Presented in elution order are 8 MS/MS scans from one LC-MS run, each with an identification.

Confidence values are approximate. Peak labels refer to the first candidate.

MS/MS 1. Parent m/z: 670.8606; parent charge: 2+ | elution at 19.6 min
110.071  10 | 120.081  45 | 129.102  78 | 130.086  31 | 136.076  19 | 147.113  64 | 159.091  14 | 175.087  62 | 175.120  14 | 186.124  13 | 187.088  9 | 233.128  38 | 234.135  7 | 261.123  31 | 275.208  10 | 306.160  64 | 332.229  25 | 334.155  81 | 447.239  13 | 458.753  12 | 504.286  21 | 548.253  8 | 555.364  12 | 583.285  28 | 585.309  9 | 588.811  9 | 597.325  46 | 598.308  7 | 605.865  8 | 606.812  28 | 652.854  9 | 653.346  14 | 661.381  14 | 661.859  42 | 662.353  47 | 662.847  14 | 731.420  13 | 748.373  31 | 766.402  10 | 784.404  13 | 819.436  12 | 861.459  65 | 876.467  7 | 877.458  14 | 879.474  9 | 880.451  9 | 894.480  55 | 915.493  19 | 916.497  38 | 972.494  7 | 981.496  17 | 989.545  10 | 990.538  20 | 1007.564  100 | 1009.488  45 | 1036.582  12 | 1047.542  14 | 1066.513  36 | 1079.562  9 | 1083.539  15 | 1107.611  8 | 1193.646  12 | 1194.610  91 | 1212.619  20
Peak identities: 147.113 is y1 | 275.208 is y2 | 332.229 is y3 | 731.420 is y6 | 894.480 is y7 | 1007.564 is y8 | 504.286 is y8²⁺ | 1193.646 is y9 | 597.325 is y9²⁺ | 334.155 is b2 | 447.239 is b3 | 766.402 is b5 | 880.451 is b6 | 1009.488 is b7 | 1066.513 is b8 | 1194.610 is b9 | 129.102 is y1-H2O | 130.086 is y1-NH3 | 876.467 is y7-H2O | 877.458 is y7-NH3 | 989.545 is y8-H2O | 990.538 is y8-NH3 | 306.160 is a2 | 981.496 is a7 | 661.859 is parent-H2O²⁺ | 186.124 is internal GK | 120.081 is imm F | 136.076 is imm Y | 159.091 is imm W
Possible sequences: {"FWLYRNEGKK": "99%"}
Precursor error: +2.2 ppm | Share of listed intensity explained: 60% | Precursor neutral mass: 1339.707 Da

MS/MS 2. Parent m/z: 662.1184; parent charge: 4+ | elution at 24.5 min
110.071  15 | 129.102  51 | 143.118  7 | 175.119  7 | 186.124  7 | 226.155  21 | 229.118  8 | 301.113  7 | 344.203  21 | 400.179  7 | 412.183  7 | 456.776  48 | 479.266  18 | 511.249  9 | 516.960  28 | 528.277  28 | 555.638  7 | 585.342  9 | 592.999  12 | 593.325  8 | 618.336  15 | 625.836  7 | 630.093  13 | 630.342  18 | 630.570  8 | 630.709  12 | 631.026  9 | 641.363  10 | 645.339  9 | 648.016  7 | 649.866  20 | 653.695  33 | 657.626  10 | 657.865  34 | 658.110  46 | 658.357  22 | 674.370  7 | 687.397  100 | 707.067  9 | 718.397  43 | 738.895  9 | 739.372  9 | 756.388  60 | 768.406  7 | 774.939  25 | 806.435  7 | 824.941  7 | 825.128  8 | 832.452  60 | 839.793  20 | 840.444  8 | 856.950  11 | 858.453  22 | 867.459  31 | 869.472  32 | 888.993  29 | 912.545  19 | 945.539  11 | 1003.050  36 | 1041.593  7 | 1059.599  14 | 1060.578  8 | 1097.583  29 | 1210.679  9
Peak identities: 687.397 is y6 | 344.203 is y6²⁺ | 912.545 is y8 | 456.776 is y8²⁺ | 1041.593 is y9 | 585.342 is y10²⁺ | 649.866 is y11²⁺ | 718.397 is y12²⁺ | 479.266 is y12³⁺ | 774.939 is y13²⁺ | 516.960 is y13³⁺ | 832.452 is y14²⁺ | 888.993 is y15²⁺ | 592.999 is y15³⁺ | 945.539 is y16²⁺ | 1003.050 is y17²⁺ | 1059.599 is y18²⁺ | 839.793 is y22³⁺ | 630.093 is y22⁴⁺ | 186.124 is b2 | 528.277 is b5 | 641.363 is b6 | 756.388 is b7 | 869.472 is b8 | 1097.583 is b10 | 1210.679 is b11 | 674.370 is b12²⁺ | 738.895 is b13²⁺ | 867.459 is b15²⁺ | 653.695 is b17³⁺ | 129.102 is y1-H2O | 412.183 is b4-NH3 | 511.249 is b5-NH3 | 739.372 is b7-NH3 | 858.453 is b15-H2O²⁺ | 657.865 is parent-NH3⁴⁺ | 226.155 is internal PK | 229.118 is internal ID | 301.113 is internal GEN | 110.071 is imm H | 630.342 is y22⁴⁺ M+1
Possible sequences: {"KGENVIDILDLHEKEPKPVRGMK": "99%"}
Precursor error: +2.8 ppm | Share of listed intensity explained: 80% | Precursor neutral mass: 2644.444 Da

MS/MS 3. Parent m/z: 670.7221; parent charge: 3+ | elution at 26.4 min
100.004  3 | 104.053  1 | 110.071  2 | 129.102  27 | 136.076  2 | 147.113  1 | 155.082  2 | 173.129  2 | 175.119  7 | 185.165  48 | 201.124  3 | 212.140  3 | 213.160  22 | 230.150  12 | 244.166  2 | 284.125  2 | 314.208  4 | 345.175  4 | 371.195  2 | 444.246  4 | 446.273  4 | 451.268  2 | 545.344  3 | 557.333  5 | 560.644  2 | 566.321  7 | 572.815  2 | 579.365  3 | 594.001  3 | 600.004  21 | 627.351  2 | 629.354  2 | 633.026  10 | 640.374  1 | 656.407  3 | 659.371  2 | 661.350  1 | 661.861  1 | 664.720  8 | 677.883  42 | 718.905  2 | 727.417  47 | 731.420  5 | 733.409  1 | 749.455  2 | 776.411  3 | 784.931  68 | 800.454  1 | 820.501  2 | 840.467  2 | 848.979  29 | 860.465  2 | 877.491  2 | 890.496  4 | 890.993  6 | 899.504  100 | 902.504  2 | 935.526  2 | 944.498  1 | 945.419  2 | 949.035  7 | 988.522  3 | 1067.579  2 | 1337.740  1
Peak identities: 175.119 is y1 | 446.273 is y4 | 545.344 is y5 | 731.420 is y6 | 860.465 is y7 | 988.522 is y8 | 572.815 is y9²⁺ | 629.354 is y10²⁺ | 677.883 is y11²⁺ | 727.417 is y12²⁺ | 784.931 is y13²⁺ | 848.979 is y14²⁺ | 566.321 is y14³⁺ | 899.504 is y15²⁺ | 600.004 is y15³⁺ | 949.035 is y16²⁺ | 633.026 is y16³⁺ | 213.160 is b2 | 314.208 is b3 | 557.333 is b5 | 640.374 is b11²⁺ | 733.409 is b12²⁺ | 1337.740 is y11-NH3 | 718.905 is y12-NH3²⁺ | 776.411 is y13-NH3²⁺ | 840.467 is y14-NH3²⁺ | 890.496 is y15-H2O²⁺ | 890.993 is y15-NH3²⁺ | 185.165 is a2 | 664.720 is parent-H2O³⁺ | 173.129 is internal VT-CO | 201.124 is internal VT | 212.140 is internal TK-H2O | 230.150 is internal TK | 345.175 is internal TKD | 444.246 is internal VTKD
Possible sequences: {"LVTKDVPIRQEWVGTLR": "99%"}
Precursor error: +1.1 ppm | Share of listed intensity explained: 86% | Precursor neutral mass: 2009.144 Da
Likely co-fragmented peptide: KALNECNGDMDAAVKYLR (3+, m/z 671.00): 451.268 is y3 | 579.365 is y4 | 820.501 is y7 | 935.526 is y8

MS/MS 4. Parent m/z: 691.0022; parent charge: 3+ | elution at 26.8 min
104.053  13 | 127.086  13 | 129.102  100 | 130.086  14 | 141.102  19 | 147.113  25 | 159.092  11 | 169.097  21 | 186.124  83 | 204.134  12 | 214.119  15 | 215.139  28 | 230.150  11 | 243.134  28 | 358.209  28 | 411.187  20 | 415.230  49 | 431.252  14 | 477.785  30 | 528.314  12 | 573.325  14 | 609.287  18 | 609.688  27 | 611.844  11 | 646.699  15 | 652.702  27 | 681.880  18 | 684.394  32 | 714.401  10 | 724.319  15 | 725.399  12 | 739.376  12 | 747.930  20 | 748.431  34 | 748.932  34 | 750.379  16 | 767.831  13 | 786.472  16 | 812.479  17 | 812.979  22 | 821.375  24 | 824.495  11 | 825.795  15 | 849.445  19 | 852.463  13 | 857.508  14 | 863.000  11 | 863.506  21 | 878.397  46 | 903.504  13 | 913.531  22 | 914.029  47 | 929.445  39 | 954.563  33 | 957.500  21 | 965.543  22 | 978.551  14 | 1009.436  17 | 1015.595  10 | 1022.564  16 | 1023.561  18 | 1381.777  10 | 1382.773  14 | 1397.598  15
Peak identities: 609.287 is y5 | 724.319 is y6 | 821.375 is y7 | 411.187 is y7²⁺ | 878.397 is y8 | 1009.436 is y9 | 1397.598 is y13 | 767.831 is y14²⁺ | 929.445 is y17²⁺ | 214.119 is b2 | 186.124 is a2 | 104.053 is imm M
Possible sequences: {"NVPILHSSDVMGPDAEAYR": "90%"}
Precursor error: +0.4 ppm | Share of listed intensity explained: 23% | Precursor neutral mass: 2069.985 Da

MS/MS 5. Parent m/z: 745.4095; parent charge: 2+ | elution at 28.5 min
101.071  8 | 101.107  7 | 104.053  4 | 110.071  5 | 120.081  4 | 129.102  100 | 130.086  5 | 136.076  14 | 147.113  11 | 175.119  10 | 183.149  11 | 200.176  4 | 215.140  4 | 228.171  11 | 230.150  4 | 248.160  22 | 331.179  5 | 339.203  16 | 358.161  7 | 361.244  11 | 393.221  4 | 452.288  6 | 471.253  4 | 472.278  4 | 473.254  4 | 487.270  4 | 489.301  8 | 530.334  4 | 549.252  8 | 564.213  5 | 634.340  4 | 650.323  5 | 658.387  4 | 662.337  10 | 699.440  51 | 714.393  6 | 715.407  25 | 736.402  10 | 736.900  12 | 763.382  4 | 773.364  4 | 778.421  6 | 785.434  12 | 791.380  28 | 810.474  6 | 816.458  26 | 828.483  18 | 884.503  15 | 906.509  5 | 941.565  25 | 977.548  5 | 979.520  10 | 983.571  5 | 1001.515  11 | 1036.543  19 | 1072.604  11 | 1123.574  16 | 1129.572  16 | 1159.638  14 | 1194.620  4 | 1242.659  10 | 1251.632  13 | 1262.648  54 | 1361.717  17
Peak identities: 147.113 is y1 | 248.160 is y2 | 361.244 is y3 | 489.301 is y4 | 699.440 is y6 | 828.483 is y7 | 941.565 is y8 | 1072.604 is y9 | 1159.638 is y10 | 1262.648 is y11 | 1361.717 is y12 | 228.171 is b2 | 331.179 is b3 | 549.252 is b5 | 662.337 is b6 | 791.380 is b7 | 1001.515 is b9 | 1129.572 is b10 | 1242.659 is b11 | 129.102 is y1-H2O | 130.086 is y1-NH3 | 230.150 is y2-H2O | 472.278 is y4-NH3 | 810.474 is y7-H2O | 773.364 is b7-H2O | 101.107 is a1 | 200.176 is a2 | 634.340 is a6 | 763.382 is a7 | 736.402 is parent-H2O²⁺ | 736.900 is parent-NH3²⁺ | 215.140 is internal IT | 339.203 is internal PLQ | 452.288 is internal PLQI | 101.071 is imm Q | 104.053 is imm M
Possible sequences: {"KVCSMLEPLQITK": "99%"}
Precursor error: +0.0 ppm | Share of listed intensity explained: 68% | Precursor neutral mass: 1488.804 Da
Likely co-fragmented peptide: MKQVQVAVVGASGYTGQELLR (3+, m/z 745.40): 175.119 is y1 | 487.270 is b4 | 658.387 is y5 | 714.393 is b6 | 715.407 is y6 | 785.434 is b7 | 816.458 is y7 | 884.503 is b8 | 979.520 is y8 | 983.571 is b9 | 1036.543 is y9 | 1123.574 is y10 | 1251.632 is y12

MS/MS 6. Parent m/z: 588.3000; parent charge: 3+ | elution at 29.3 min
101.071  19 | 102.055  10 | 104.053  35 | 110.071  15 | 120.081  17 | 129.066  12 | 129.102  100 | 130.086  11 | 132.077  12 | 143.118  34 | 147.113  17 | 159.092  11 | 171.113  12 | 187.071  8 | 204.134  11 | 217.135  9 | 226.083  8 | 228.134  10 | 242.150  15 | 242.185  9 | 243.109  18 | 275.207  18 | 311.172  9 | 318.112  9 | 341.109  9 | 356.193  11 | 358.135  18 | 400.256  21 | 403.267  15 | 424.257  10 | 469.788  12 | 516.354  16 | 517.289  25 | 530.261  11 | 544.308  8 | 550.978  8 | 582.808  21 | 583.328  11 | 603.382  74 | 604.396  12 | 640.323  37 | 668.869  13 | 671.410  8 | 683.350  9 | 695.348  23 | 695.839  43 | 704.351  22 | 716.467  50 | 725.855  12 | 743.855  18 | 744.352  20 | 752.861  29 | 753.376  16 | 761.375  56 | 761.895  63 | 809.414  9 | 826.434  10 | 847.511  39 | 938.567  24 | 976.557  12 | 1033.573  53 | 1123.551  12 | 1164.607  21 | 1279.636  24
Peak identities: 147.113 is y1 | 275.207 is y2 | 403.267 is y3 | 516.354 is y4 | 603.382 is y5 | 716.467 is y6 | 847.511 is y7 | 424.257 is y7²⁺ | 976.557 is y8 | 1033.573 is y9 | 517.289 is y9²⁺ | 1164.607 is y10 | 582.808 is y10²⁺ | 1279.636 is y11 | 640.323 is y11²⁺ | 704.351 is y12²⁺ | 761.375 is y13²⁺ | 129.066 is b2 | 242.150 is b3 | 356.193 is b4 | 129.102 is y1-H2O | 130.086 is y1-NH3 | 695.348 is y12-H2O²⁺ | 695.839 is y12-NH3²⁺ | 752.861 is y13-NH3²⁺ | 101.071 is a2 | 143.118 is internal GL-CO | 171.113 is internal GL | 187.071 is internal GE | 228.134 is internal LN | 243.109 is internal NQ | 318.112 is internal MGE | 358.135 is internal NQD | 102.055 is imm E | 104.053 is imm M
Possible sequences: {"AGLNQDMGEMLSLQKK": "99%"}
Precursor error: +1.6 ppm | Share of listed intensity explained: 69% | Precursor neutral mass: 1761.878 Da
Likely co-fragmented peptide: LKWFNHPGLTGLPVGK (3+, m/z 588.67): 204.134 is y2 | 242.185 is b2 | 400.256 is y4 | 671.410 is y7 | 826.434 is b6 | 938.567 is y10

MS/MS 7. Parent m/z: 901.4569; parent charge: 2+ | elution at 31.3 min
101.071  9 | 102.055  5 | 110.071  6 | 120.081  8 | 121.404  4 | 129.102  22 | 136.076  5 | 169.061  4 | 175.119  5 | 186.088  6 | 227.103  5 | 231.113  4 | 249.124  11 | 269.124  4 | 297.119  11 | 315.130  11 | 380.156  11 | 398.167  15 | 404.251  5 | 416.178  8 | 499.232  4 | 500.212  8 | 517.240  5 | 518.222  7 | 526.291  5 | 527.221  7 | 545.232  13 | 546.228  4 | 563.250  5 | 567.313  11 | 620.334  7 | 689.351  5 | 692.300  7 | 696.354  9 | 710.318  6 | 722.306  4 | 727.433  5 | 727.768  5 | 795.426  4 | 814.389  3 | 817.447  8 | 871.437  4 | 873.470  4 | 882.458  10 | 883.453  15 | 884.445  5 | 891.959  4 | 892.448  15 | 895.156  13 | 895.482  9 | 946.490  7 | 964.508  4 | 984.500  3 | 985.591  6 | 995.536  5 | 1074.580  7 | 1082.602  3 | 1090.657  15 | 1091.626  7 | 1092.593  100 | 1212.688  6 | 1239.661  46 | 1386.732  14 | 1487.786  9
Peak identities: 404.251 is y3 | 567.313 is y4 | 696.354 is y5 | 795.426 is y6 | 882.458 is y7 | 995.536 is y8 | 1092.593 is y9 | 1239.661 is y10 | 620.334 is y10²⁺ | 1386.732 is y11 | 1487.786 is y12 | 315.130 is b3 | 416.178 is b4 | 563.250 is b5 | 710.318 is b6 | 129.102 is y1-H2O | 1074.580 is y9-H2O | 169.061 is b2-H2O | 297.119 is b3-H2O | 398.167 is b4-H2O | 545.232 is b5-H2O | 692.300 is b6-H2O | 102.055 is a1 | 892.448 is parent-H2O²⁺ | 186.088 is internal GQ | 231.113 is internal TF-H2O | 249.124 is internal TF | 526.291 is internal PLSVE | 689.351 is internal PLSVEY | 101.071 is imm Q | 120.081 is imm F | 136.076 is imm Y
Possible sequences: {"EGQTFFPLSVEYKEK": "99%"}
Precursor error: +3.2 ppm | Share of listed intensity explained: 66% | Precursor neutral mass: 1800.899 Da

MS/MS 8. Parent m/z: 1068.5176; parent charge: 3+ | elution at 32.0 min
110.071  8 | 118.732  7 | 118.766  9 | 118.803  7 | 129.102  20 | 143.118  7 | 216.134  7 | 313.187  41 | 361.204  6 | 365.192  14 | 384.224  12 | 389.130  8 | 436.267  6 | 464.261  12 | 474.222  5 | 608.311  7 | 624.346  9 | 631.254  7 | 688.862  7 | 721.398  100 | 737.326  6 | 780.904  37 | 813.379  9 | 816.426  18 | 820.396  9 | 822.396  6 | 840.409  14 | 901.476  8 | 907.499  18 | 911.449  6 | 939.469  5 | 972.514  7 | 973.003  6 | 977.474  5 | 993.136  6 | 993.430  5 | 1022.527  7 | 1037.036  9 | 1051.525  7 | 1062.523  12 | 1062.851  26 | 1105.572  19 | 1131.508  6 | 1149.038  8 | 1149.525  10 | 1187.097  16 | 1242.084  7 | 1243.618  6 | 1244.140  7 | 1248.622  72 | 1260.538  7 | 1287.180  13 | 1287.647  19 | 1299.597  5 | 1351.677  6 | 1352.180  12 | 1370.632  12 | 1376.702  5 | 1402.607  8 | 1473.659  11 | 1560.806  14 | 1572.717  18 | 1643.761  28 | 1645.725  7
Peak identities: 624.346 is y6 | 721.398 is y7 | 361.204 is y7²⁺ | 907.499 is y9 | 1022.527 is y10 | 1248.622 is y12 | 1376.702 is y13 | 688.862 is y13²⁺ | 1560.806 is y15 | 780.904 is y15²⁺ | 816.426 is y16²⁺ | 901.476 is y18²⁺ | 972.514 is y20²⁺ | 1037.036 is y21²⁺ | 1105.572 is y22²⁺ | 1187.097 is y23²⁺ | 1351.677 is y26²⁺ | 389.130 is b4 | 631.254 is b6 | 1131.508 is b10 | 1260.538 is b11 | 1402.607 is b13 | 1473.659 is b14 | 737.326 is b14²⁺ | 1572.717 is b15 | 1643.761 is b16 | 1149.038 is b22²⁺ | 1242.084 is b24²⁺ | 813.379 is b16-H2O²⁺ | 1062.523 is parent-H2O³⁺ | 1062.851 is parent-NH3³⁺ | 216.134 is internal SK | 313.187 is internal PSK | 384.224 is internal APSK | 110.071 is imm H | 1352.180 is y26²⁺ M+1
Possible sequences: {"TGDDLESLYHEAAAVAPSKPEDSVPPPSAPR": "99%"}
Precursor error: -3.4 ppm | Share of listed intensity explained: 71% | Precursor neutral mass: 3202.531 Da
Likely co-fragmented peptide: AGVHVTEVTNMAIWGNHSSTQYPDFTNAR (3+, m/z 1068.51): 365.192 is b4 | 464.261 is b5 | 608.311 is y5 | 820.396 is y7 | 1299.597 is y11

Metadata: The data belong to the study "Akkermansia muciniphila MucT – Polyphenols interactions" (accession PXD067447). The sample is from Akkermansia muciniphila ATCC BAA-835. Enzyme: trypsin. Which instrument and fragmentation? Orbitrap Exploris 480 and HCD.